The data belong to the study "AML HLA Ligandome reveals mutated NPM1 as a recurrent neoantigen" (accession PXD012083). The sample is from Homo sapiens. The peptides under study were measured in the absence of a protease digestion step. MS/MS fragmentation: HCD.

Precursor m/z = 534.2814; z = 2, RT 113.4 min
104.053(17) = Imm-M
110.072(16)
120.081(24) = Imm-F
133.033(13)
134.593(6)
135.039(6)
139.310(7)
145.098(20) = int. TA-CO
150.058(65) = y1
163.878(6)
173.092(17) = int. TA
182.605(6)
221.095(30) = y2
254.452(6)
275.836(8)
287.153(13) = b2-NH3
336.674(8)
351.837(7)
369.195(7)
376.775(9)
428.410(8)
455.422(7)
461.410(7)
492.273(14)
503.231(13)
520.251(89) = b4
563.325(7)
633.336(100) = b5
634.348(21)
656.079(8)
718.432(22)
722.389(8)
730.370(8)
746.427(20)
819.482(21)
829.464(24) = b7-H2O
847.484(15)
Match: FRTDLITAM, 99%
Mods: none | Precursor mass error: +0.1 ppm | Residues the ladder does not order: F1-D4, I6-T7